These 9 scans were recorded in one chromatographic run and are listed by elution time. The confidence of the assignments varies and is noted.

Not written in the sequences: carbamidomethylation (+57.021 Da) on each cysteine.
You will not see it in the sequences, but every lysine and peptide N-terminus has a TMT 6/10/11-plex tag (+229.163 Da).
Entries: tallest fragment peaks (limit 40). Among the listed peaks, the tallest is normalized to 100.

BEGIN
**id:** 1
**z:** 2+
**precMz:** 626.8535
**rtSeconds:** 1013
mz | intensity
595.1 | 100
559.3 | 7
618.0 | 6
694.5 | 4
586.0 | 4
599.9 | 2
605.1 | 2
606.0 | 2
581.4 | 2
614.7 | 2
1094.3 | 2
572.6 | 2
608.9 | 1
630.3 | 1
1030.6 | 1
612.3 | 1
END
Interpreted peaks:
  694.5 y4
  559.3 b3 +TID
  618.0 precursor-H2O²⁺
Suggested sequence: TIDNM[+15.9949]GK
Confidence: 60%

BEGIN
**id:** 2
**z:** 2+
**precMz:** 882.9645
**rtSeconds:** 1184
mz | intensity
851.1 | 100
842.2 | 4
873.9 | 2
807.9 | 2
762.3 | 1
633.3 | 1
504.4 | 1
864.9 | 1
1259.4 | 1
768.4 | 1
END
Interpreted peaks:
  504.4 y2 +QK
  633.3 y3 +E
  873.9 precursor-H2O²⁺
Suggested sequence: M[+15.9949]EQQQLEEQK
Confidence: 90%
Elemental formula: C68[13C]8H127N17[15N]2O26S
Mass error: +0.9 ppm
Organism: Homo sapiens

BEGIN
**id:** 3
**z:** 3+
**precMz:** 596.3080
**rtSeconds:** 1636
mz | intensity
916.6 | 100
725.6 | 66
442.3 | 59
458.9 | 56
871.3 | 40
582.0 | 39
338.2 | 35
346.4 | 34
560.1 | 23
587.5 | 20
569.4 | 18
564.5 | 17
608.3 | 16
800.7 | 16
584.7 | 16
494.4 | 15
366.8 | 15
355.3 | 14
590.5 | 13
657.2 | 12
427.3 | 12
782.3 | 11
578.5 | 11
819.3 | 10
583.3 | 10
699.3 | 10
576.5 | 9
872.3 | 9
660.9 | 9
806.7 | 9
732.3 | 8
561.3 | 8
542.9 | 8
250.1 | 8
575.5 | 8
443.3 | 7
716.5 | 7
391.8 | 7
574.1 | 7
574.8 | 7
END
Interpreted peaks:
  338.2 y2 +YR
  732.3 y5 +HQE
  366.8 y5²⁺
  819.3 y6 +S
  916.6 y7 +P
  458.9 y7²⁺
  494.4 y8²⁺ +A
  442.3 b2 +LV
  699.3 b4 +PC
  871.3 b6 +TA
  660.9 b10²⁺
  725.6 b11²⁺ +E
  427.3 b6-H2O²⁺
  716.5 b11-H2O²⁺
  590.5 precursor-H2O³⁺
  443.3 b2 isotope
  872.3 b6 isotope
Suggested sequence: LVPCTAPSHQEYR
Confidence: 99%
Elemental formula: C75[13C]4H124N21[15N]O23S
Mass error: -0.7 ppm
Organism: Homo sapiens

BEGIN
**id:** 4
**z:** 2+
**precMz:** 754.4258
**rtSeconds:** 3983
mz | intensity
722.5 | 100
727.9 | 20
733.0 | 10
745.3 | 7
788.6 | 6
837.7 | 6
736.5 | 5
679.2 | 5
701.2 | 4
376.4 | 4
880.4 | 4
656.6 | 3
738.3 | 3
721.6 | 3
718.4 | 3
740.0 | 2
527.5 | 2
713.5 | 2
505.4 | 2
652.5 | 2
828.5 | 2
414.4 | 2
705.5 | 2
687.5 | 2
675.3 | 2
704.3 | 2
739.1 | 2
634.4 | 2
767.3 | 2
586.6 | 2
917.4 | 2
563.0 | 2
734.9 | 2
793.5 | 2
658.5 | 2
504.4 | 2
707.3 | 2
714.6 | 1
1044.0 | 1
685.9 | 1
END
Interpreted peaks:
  376.4 y1 +K
  505.4 y2 +E
  527.5 b3 +ALL
  656.6 b4 +E
Suggested sequence: ALLEM[+15.9949]AEEK
Confidence: 90%
Elemental formula: C60[13C]8H116N12[15N]2O21S
Mass error: +0.1 ppm
Organism: Homo sapiens

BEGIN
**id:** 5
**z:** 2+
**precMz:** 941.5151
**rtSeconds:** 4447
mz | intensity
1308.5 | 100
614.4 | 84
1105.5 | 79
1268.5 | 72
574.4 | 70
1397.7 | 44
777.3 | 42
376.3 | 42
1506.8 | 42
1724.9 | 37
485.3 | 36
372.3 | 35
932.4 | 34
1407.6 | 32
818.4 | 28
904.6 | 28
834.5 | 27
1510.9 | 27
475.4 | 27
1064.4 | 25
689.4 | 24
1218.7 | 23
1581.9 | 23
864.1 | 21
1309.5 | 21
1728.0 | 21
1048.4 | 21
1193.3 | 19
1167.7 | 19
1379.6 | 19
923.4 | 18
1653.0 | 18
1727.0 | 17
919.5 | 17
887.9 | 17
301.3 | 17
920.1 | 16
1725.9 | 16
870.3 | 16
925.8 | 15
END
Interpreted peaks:
  376.3 y1 +K
  475.4 y2 +V
  574.4 y3 +V
  689.4 y4 +D
  818.4 y5 +E
  1048.4 y7 +TE
  1105.5 y8 +G
  1268.5 y9 +Y
  1397.7 y10 +E
  1510.9 y11 +I
  1581.9 y12 +A
  301.3 b1 +A
  372.3 b2 +A
  485.3 b3 +I
  614.4 b4 +E
  777.3 b5 +Y
  834.5 b6 +G
  1064.4 b8 +TE
  1308.5 b10 +ED
  1407.6 b11 +V
  1506.8 b12 +V
  1379.6 y10-H2O or a11
  932.4 precursor-H2O²⁺
  1309.5 b10 isotope
Suggested sequence: AAIEYGTEEDVVK
Confidence: 99%
Elemental formula: C78[13C]8H138N16[15N]2O28
Mass error: +1.0 ppm
Organism: Homo sapiens

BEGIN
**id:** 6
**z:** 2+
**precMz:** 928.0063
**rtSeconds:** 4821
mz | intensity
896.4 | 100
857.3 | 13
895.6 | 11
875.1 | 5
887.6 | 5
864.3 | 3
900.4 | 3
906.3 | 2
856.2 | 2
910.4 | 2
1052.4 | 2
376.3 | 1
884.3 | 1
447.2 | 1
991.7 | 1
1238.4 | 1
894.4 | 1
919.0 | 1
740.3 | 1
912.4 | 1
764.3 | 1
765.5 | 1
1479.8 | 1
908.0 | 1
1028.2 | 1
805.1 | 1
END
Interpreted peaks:
  376.3 y1 +K
  447.2 y2 +A
  1479.8 b12
Suggested sequence: M[+15.9949]LQGESAEAFVAK
Confidence: 85%
Elemental formula: C76[13C]8H137N17[15N]2O25S
Mass error: +1.0 ppm
Organism: Homo sapiens

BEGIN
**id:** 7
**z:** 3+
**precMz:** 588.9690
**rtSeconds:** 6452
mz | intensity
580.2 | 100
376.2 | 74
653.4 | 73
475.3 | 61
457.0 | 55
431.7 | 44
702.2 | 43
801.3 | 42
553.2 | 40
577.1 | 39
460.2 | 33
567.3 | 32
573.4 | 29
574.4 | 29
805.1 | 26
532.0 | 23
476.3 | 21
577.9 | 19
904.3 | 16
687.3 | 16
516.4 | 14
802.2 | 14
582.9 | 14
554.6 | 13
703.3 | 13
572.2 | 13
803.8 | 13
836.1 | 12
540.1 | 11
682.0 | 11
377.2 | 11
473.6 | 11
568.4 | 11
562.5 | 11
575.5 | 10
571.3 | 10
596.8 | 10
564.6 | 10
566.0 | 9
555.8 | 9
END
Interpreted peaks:
  460.2 y4
  573.4 y5 +L
  687.3 y6 +N
  475.3 b6²⁺
  540.1 b7²⁺ +E
  596.8 b8²⁺ +N
  653.4 b9²⁺ +L
  682.0 b10²⁺ +G
Suggested sequence: FIEGCLENLGNNR
Confidence: 90%
Elemental formula: C72[13C]4H122N21[15N]O24S
Mass error: +1.4 ppm
Organism: Homo sapiens

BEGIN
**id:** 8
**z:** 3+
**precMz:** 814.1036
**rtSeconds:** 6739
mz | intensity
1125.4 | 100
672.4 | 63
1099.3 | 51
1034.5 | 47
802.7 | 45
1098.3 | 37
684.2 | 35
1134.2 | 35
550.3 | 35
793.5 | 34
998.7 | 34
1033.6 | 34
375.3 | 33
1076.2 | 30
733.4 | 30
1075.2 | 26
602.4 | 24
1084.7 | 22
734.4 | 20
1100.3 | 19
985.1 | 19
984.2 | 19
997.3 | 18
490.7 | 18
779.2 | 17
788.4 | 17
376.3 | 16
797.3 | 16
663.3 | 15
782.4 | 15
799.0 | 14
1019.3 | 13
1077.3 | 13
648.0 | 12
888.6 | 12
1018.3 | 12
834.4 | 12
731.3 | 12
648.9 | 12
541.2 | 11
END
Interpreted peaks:
  375.3 y3 +TVR
  731.3 y6 +QEV
  1018.3 y9 +GET
  1075.2 y10 +G
  733.4 b4
  834.4 b5 +T
  997.3 b6 +Y
  1098.3 b7 +T
  984.2 b16²⁺
  1033.6 b17²⁺ +V
Suggested sequence: QYLVTYTPVAGGETQEVTVR
Confidence: 90%
Elemental formula: C106[13C]4H175N26[15N]O35
Mass error: +1.7 ppm
Organism: Homo sapiens

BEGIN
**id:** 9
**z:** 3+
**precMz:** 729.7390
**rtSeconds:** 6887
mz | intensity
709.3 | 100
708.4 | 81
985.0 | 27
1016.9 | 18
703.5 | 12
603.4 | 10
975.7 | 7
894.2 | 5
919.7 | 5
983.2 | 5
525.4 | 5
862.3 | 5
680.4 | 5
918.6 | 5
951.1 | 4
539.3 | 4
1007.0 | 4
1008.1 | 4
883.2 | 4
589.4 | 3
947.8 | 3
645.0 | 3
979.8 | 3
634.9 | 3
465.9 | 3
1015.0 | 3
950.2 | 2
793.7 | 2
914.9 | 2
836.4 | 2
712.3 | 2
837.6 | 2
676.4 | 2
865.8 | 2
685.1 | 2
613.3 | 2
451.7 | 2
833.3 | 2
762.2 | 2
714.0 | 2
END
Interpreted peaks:
  836.4 y7
  676.4 b7²⁺
  894.2 b11²⁺
  1007.0 b13²⁺ +LL
Suggested sequence: EVNKFQM[+15.9949]AYSNLLR
Confidence: 90%
Elemental formula: C92[13C]8H161N23[15N]2O27S
Mass error: +1.3 ppm
Organism: Homo sapiens

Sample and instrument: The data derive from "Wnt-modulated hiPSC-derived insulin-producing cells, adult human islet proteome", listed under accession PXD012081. This one is from Homo sapiens. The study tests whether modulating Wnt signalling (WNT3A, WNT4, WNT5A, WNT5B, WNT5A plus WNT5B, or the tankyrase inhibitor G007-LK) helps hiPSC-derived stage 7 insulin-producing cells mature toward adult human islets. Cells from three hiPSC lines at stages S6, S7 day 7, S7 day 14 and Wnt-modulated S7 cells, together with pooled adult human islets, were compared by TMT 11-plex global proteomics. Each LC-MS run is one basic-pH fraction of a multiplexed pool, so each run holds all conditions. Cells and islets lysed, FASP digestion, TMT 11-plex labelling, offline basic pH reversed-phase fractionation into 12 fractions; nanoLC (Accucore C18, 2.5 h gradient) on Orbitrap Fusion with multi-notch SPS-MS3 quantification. The protease used was trypsin. The measurements used Orbitrap Fusion as the mass spectrometer and CID for fragmentation. Fragment m/z values are accurate only to about 0.5.